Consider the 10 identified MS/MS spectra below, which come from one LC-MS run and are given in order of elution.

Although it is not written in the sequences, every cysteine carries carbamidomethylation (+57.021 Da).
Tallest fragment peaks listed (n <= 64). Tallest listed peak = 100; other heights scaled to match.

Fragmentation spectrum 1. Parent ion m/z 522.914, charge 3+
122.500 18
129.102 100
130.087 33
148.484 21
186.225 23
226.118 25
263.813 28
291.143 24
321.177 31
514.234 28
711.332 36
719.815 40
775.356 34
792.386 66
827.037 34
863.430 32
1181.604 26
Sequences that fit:
#1 KEESETANKNDSSK - high, 90%
Molecular formula: C61H103N19O29
Monoisotopic mass: 1565.7169 Da
Matched intensity: 56%
From protein: DNA topoisomerase 2-beta (TOP2B, Q02880)
Position in protein: 34-47
Precursor neutral mass: 1565.720 Da
Residues the ladder does not order: E2-T6, N8-D11, S12-K14
Ions assigned: 321.18 y3, 792.39 y7, 863.43 y8, 719.82 y13++, 775.36 b7, 129.10 y1-H2O, 130.09 y1-NH3

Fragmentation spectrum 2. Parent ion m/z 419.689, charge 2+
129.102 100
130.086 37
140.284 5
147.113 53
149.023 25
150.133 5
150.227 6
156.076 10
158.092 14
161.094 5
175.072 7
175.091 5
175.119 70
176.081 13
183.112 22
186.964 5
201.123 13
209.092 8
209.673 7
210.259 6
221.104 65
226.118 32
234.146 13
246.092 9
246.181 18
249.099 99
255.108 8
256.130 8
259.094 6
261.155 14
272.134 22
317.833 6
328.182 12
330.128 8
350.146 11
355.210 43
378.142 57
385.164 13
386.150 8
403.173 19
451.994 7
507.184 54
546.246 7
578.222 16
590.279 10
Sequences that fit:
#1 (-17.03)-QHEEANK - very high, 99%
Molecular formula: C34H51N11O14
Monoisotopic mass: 837.3617 Da
Matched intensity: 54%
From protein: PC4 and SFRS1-interacting protein (PSIP1, O75475)
Position in protein: 449-455
Precursor neutral mass: 837.363 Da
Residues the ladder does not order: Q1-H2
Ions assigned: 147.11 y1, 261.16 y2, 590.28 y5, 249.10 b2, 378.14 b3, 507.18 b4, 578.22 b5, 129.10 y1-H2O, 130.09 y1-NH3, 221.10 a2, 350.15 a3, 259.09 EE internal, 330.13 EEA internal

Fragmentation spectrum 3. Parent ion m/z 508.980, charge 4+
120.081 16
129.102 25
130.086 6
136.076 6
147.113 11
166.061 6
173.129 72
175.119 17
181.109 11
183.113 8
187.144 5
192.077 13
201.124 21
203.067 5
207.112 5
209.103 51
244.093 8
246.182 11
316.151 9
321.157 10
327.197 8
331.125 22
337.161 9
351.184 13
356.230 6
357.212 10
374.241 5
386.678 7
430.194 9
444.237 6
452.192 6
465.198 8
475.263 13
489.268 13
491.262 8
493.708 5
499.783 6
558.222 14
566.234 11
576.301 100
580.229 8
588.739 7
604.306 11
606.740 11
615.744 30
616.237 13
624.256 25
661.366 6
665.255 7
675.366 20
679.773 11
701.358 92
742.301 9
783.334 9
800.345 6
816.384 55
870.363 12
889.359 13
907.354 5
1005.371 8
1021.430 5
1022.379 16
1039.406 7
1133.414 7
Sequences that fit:
#1 AHQDNPHEGEDQVSDQVK - very high, 99%
Molecular formula: C82H125N27O34
Monoisotopic mass: 2031.8882 Da
Matched intensity: 41%
From protein: Max-like protein X (MLX, Q9UH92)
Position in protein: 221-238
Precursor neutral mass: 2031.891 Da
Residues the ladder does not order: A1-H2, P6-H7, E10-D11
Ions assigned: 147.11 y1, 246.18 y2, 374.24 y3, 489.27 y4, 576.30 y5, 675.37 y6, 209.10 b2, 337.16 b3, 452.19 b4, 566.23 b5, 800.35 b7, 465.20 b8++, 493.71 b9++, 615.74 b11++, 679.77 b12++, 129.10 y1-H2O, 130.09 y1-NH3, 356.23 y3-H2O, 357.21 y3-NH3, 606.74 b11-H2O++, 181.11 a2, 331.13 SDQ internal, 430.19 DQVS internal, 665.26 PHEGED internal
Probably co-isolated: TVDPETQAR (2+), giving 175.12 y1, 201.12 b2, 316.15 b3, 475.26 y4, 604.31 y5, 701.36 y6, 816.38 y7

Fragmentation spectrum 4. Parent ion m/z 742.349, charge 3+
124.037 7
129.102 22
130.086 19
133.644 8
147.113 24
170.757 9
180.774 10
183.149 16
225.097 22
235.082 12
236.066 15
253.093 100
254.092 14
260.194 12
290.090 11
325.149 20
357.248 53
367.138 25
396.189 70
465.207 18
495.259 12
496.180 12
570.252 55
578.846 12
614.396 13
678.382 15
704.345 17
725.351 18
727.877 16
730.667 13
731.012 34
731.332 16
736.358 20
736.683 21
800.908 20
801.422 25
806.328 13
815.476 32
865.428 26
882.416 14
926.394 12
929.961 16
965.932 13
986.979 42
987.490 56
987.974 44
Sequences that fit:
#1 DHNEEEGEETGLRDEKPIK - very high, 99%
Molecular formula: C91H145N27O38
Monoisotopic mass: 2224.0244 Da
Matched intensity: 48%
From protein: Leucine-rich repeat flightless-interacting protein 1 (LRRFIP1, Q32MZ4)
Position in protein: 497-515
Precursor neutral mass: 2224.025 Da
Residues the ladder does not order: D1-H2, E6-E9, T10-D14, E15-K16
Ions assigned: 147.11 y1, 260.19 y2, 357.25 y3, 614.40 y5, 578.85 y10++, 800.91 y14++, 865.43 y15++, 929.96 y16++, 986.98 y17++, 253.09 b2, 367.14 b3, 496.18 b4, 806.33 b14++, 129.10 y1-H2O, 130.09 y1-NH3, 727.88 y13-NH3++, 235.08 b2-H2O, 926.39 b16-NH3++, 225.10 a2, 736.36 prec-H2O+++, 736.68 prec-NH3+++

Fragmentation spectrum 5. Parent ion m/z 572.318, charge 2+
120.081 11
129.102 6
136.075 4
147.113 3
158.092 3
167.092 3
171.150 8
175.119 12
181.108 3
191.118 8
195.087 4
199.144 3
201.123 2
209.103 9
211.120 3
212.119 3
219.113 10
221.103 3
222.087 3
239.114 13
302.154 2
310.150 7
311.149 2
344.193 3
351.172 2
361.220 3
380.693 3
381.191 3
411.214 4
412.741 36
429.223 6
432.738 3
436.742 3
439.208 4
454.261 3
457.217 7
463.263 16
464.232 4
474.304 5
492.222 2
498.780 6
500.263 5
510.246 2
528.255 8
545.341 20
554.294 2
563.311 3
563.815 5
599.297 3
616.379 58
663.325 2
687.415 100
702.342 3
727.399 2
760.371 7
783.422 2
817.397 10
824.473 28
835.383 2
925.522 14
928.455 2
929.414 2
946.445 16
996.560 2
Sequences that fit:
#1 FATHAAALSVR - very high, 99%
Molecular formula: C51H82N16O14
Monoisotopic mass: 1142.6196 Da
Matched intensity: 79%
From protein: Splicing factor, proline- and glutamine-rich (SFPQ, P23246)
Position in protein: 366-376
Precursor neutral mass: 1142.621 Da
Residues the ladder does not order: S9-V10
Ions assigned: 175.12 y1, 361.22 y3, 474.30 y4, 545.34 y5, 616.38 y6, 687.42 y7, 824.47 y8, 412.74 y8++, 925.52 y9, 463.26 y9++, 996.56 y10, 498.78 y10++, 219.11 b2, 457.22 b4, 528.26 b5, 599.30 b6, 783.42 b8, 158.09 y1-NH3, 344.19 y3-NH3, 454.26 y9-H2O++, 302.15 b3-H2O, 439.21 b4-H2O, 510.25 b5-H2O, 191.12 a2, 429.22 a4, 500.26 a5, 563.31 prec-H2O++, 181.11 HA-CO internal, 201.12 LS internal, 209.10 HA internal, 211.12 TH-CO internal, 221.10 TH-H2O internal, 239.11 TH internal, 310.15 ATH internal, 381.19 ATHA internal, 120.08 Imm-F

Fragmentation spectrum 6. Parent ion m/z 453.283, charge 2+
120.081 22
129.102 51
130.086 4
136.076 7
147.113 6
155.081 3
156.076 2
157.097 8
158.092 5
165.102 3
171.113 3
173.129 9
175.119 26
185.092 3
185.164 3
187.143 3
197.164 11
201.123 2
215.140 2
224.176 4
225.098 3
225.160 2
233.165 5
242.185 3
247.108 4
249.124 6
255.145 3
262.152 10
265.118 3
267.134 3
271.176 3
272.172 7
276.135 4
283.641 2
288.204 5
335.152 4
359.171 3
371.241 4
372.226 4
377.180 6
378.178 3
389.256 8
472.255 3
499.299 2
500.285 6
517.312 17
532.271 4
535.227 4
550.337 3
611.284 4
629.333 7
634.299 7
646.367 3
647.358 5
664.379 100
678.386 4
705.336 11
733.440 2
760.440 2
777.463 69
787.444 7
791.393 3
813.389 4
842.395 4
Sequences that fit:
#1 KLFQTLR - very high, 99%
Molecular formula: C42H72N12O10
Monoisotopic mass: 904.5494 Da
Matched intensity: 57%
From protein: Fanconi anemia group D2 protein (FANCD2, Q9BXW9)
Position in protein: 78-84
Precursor neutral mass: 904.551 Da
Residues the ladder does not order: none
Ions assigned: 175.12 y1, 288.20 y2, 664.38 y5, 777.46 y6, 242.19 b2, 389.26 b3, 517.31 b4, 158.09 y1-NH3, 271.18 y2-NH3, 646.37 y5-H2O, 647.36 y5-NH3, 760.44 y6-NH3, 224.18 b2-H2O, 225.16 b2-NH3, 371.24 b3-H2O, 372.23 b3-NH3, 499.30 b4-H2O, 500.29 b4-NH3, 187.14 TL-CO internal, 215.14 TL internal, 276.14 FQ internal, 359.17 FQT-H2O internal, 377.18 FQT internal, 120.08 Imm-F

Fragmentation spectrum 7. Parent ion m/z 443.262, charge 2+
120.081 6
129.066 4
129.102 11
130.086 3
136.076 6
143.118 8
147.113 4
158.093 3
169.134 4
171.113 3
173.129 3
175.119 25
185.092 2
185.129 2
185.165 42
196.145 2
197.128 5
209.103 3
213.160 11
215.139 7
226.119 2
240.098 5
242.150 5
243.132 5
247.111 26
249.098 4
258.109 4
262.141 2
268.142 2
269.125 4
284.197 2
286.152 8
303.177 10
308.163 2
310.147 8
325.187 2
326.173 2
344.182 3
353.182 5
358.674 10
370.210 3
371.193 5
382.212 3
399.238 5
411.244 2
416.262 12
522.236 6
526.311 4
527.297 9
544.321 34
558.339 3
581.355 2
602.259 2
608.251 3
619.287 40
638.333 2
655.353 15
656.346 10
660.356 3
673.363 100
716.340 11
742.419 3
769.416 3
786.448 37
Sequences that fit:
#1 VLEQLQR - very high, 99%
Molecular formula: C38H68N12O12
Monoisotopic mass: 884.5080 Da
Matched intensity: 62%
From protein: Ubiquitin-like protein 4A (UBL4A, P11441)
Position in protein: 115-121
Precursor neutral mass: 884.509 Da
Residues the ladder does not order: none
Ions assigned: 175.12 y1, 303.18 y2, 416.26 y3, 544.32 y4, 673.36 y5, 786.45 y6, 213.16 b2, 158.09 y1-NH3, 286.15 y2-NH3, 399.24 y3-NH3, 526.31 y4-H2O, 527.30 y4-NH3, 655.35 y5-H2O, 769.42 y6-NH3, 185.17 a2, 215.14 LE-CO internal, 240.10 EQ-H2O internal, 242.15 QL internal, 243.13 LE internal, 258.11 EQ internal, 353.18 LEQ-H2O internal, 370.21 QLQ internal, 371.19 LEQ internal

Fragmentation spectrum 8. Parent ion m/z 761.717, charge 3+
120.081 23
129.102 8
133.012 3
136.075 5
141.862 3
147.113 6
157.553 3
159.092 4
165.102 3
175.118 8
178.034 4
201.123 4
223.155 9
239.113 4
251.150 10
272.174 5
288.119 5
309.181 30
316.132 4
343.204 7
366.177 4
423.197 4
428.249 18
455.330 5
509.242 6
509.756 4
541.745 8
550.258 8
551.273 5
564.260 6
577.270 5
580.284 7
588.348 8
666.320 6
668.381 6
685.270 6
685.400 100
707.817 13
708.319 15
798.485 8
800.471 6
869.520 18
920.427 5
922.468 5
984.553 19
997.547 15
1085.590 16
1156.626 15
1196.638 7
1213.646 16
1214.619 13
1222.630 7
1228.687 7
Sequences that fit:
#1 HLDGKDENFAATDAIPSNVLR - very high, 99%
Molecular formula: C98H155N29O34
Monoisotopic mass: 2282.1291 Da
Matched intensity: 57%
From protein: M-phase phosphoprotein 8 (MPHOSPH8, Q99549)
Position in protein: 551-571
Precursor neutral mass: 2282.129 Da
Residues the ladder does not order: H1-L2, K5-D6, E7-A10, S17-L20
Ions assigned: 175.12 y1, 588.35 y5, 685.40 y6, 343.20 y6++, 798.49 y7, 869.52 y8, 984.55 y9, 1085.59 y10, 1156.63 y11, 251.15 b2, 366.18 b3, 423.20 b4, 666.32 b6, 564.26 b10++, 707.82 b13++, 668.38 y6-NH3, 922.47 y17-NH3++, 223.16 a2, 288.12 ATD internal, 120.08 Imm-F, 708.32 b13++ M+1

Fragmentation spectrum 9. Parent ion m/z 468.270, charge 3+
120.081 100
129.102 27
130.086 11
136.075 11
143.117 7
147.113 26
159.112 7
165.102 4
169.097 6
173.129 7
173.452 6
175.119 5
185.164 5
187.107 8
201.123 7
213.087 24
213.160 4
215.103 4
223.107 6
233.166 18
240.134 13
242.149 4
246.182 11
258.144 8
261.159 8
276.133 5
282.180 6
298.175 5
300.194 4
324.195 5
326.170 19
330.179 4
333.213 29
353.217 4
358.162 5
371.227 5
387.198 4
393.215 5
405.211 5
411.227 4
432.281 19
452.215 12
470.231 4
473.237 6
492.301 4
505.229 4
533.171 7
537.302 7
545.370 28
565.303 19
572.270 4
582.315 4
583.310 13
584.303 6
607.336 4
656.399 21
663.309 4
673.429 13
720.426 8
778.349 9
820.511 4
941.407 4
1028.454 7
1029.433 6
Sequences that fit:
#1 EKPDIFQLVSVK - very high, 99%
Molecular formula: C65H107N15O19
Monoisotopic mass: 1401.7868 Da
Matched intensity: 72%
From protein: WD repeat-containing protein 75 (WDR75, Q8IWA0)
Position in protein: 122-133
Precursor neutral mass: 1401.788 Da
Residues the ladder does not order: E1-K2, P3-D4
Ions assigned: 147.11 y1, 246.18 y2, 333.21 y3, 432.28 y4, 545.37 y5, 673.43 y6, 258.14 b2, 470.23 b4, 583.31 b5, 129.10 y1-H2O, 130.09 y1-NH3, 656.40 y6-NH3, 240.13 b2-H2O, 169.10 b3-H2O++, 452.22 b4-H2O, 565.30 b5-H2O, 159.11 VS-CO internal, 185.16 LV-CO internal, 187.11 VS internal, 213.09 PD internal, 213.16 LV internal, 233.17 IF-CO internal, 242.15 QL internal, 261.16 IF internal, 276.13 FQ internal, 282.18 LVS-H2O internal, 300.19 LVS internal, 326.17 PDI internal, 473.24 PDIF internal, 120.08 Imm-F

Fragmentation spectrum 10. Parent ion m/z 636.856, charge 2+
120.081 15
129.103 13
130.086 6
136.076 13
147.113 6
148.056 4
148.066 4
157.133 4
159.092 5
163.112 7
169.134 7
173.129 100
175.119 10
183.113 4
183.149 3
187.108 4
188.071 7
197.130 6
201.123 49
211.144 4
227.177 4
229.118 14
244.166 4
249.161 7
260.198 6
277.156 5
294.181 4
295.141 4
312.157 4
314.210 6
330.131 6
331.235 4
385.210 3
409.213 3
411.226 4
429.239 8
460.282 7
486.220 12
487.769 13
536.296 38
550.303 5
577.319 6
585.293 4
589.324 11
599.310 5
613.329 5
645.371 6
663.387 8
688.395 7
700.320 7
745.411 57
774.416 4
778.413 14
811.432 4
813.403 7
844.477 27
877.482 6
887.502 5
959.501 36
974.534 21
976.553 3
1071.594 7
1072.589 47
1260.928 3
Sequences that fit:
#1 SILDVGVEEAIK - very high, 99%
Molecular formula: C56H97N13O20
Monoisotopic mass: 1271.6973 Da
Matched intensity: 58%
From protein: S-adenosylmethionine-dependent nucleotide dehydratase RSAD2 (RSAD2, Q8WXG1)
Position in protein: 323-334
Precursor neutral mass: 1271.697 Da
Residues the ladder does not order: S1-I2
Ions assigned: 147.11 y1, 260.20 y2, 331.24 y3, 460.28 y4, 589.32 y5, 688.40 y6, 745.41 y7, 844.48 y8, 959.50 y9, 1072.59 y10, 201.12 b2, 314.21 b3, 429.24 b4, 129.10 y1-H2O, 130.09 y1-NH3, 183.11 b2-H2O, 411.23 b4-H2O, 173.13 a2, 227.18 IL internal, 229.12 LD internal, 330.13 EEA internal, 385.21 LDVG internal

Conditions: The sample analysed here came from Homo sapiens. Sample details: strain: HEK293T; material: cells; genotype: 3x-FLAG-viperin overexpression; treatment: anti-FLAG pull-down; extract: anti-FLAG immunoprecipitation. Digested with trypsin. Fragment spectra were generated by HCD and measured on Orbitrap Fusion.